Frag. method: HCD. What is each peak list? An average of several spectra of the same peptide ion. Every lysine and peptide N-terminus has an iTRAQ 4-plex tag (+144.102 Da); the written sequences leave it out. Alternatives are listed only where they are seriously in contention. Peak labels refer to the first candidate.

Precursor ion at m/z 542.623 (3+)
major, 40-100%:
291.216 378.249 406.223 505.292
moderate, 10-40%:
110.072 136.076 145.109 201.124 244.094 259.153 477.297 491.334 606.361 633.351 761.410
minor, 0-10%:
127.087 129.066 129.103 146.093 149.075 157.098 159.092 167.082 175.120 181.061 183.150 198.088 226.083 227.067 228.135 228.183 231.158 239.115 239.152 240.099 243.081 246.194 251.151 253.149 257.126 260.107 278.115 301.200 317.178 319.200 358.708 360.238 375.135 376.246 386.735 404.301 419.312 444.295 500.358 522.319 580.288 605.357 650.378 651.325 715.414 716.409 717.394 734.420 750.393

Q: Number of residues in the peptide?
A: It has 11 residues.

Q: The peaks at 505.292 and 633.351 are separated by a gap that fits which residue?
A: For a gap of 128.059, the match is glutamine (Q), with residue mass 128.059.

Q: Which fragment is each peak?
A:
| m/z | ion |
|---|---|
| 291.216 | y1 |
| 378.249 | y2 |
| 491.334 | y3 |
| 606.361 | y4 |
| 734.420 | y5 |
| 259.153 | b1 |
| 406.223 | b2 |
| 505.292 | b3 |
| 633.351 | b4 |
| 761.410 | b5 |
| 360.238 | y2-H2O |
| 716.409 | y5-H2O |
| 717.394 | y5-NH3 |
| 358.708 | y5-H2O++ |
| 231.158 | a1 |
| 477.297 | a3 |
| 605.357 | a4 |
| 201.124 | internal-IS |
| 228.135 | internal-VQ |
| 244.094 | internal-QD |
| 257.126 | internal-QQ |
| 260.107 | internal-QM |
| 375.135 | internal-MQD |
| 145.109 | whole tag |

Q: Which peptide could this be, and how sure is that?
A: NFVQQMQDISK [0.99]

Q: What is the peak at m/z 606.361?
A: Assignment for m/z 606.361: y4, i.e. the last 4 residues (DISK), charge 1+.